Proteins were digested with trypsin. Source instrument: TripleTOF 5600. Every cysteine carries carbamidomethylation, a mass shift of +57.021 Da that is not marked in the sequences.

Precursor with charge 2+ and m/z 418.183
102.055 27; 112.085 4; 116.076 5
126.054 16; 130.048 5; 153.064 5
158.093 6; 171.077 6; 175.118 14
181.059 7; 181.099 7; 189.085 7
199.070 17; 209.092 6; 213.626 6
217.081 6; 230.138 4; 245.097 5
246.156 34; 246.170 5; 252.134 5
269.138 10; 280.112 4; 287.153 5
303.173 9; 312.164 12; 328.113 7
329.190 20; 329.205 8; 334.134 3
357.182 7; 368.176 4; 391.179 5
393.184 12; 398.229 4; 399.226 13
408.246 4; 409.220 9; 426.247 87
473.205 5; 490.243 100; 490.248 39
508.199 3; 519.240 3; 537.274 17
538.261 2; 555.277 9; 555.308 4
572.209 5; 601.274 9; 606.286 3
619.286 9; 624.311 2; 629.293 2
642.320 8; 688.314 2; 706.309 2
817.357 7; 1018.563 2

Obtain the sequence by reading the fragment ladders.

The precursor is at m/z 418.183, its charge is 2+, and its neutral mass is 834.351 Da.

y fragments, read from the C-terminus, starting with one water and one proton (19.018):
y1 175.118: +156.100 = R
y2 246.156: +71.038 = A
y3 393.184: +147.028 = M(+15.99)
y4 490.243: +97.059 = P
y5 619.286: +129.043 = E
y6 706.309: +87.023 = S
Going from the last y ion to the whole peptide (MH+): 129.05 = E

The matched sequence, ESEPM[Oxidation]AR, has a theoretical mass of 834.354 Da.

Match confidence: 99%
Assignments:
* 102.055 = a1
* 112.085 = R-NH3 immonium
* 158.093 = y1-NH3
* 175.118 = y1
* 189.085 = a2
* 199.070 = b2-H2O
* 217.081 = b2
* 245.097 = int PM[Oxidation]
* 246.156 = y2
* 328.113 = b3-H2O
* 329.190 = y3-CH4SO
* 393.184 = y3
* 426.247 = y4-CH4SO
* 490.243 = y4
* 555.277 = y5-CH4SO
* 572.209 = b5-H2O
* 601.274 = y5-H2O
* 619.286 = y5
* 642.320 = y6-CH4SO
* 688.314 = y6-H2O
* 706.309 = y6